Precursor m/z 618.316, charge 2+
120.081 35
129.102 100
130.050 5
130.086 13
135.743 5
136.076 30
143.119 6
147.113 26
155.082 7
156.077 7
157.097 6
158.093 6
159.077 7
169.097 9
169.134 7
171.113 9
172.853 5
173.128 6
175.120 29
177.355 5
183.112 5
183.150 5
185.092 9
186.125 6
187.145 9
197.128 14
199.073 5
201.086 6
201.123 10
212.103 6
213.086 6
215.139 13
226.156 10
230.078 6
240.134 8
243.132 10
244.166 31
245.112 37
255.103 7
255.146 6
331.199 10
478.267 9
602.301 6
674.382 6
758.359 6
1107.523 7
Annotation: 147.113 [y1 +K], 244.166 [y2 +P], 331.199 [y3 +S], 478.267 [y4 +F], 674.382 [y6 +PV], 1107.523 [y11], 186.125 [b2 +KG], 758.359 [b8], 129.102 [y1-18], 130.086 [y1-17], 226.156 [y2-18], 169.097 [b2-17], 120.081 [immonium F]
Shortlist:
* KGDSSSPVFSPK (almost certain)
Modifications: none; Formula: C54H86N14O19; Matched intensity: 47%; Observed mass: 1234.617 Da; Peptide ends: one end was not made by the enzyme

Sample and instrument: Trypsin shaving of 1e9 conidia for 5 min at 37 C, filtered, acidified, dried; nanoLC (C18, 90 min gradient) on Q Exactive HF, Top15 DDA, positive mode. The sample: material: conidial surface peptides (trypsin shaving); medium: potato dextrose agar. Cleavage enzyme: trypsin. Acquisition instrument: Q Exactive HF.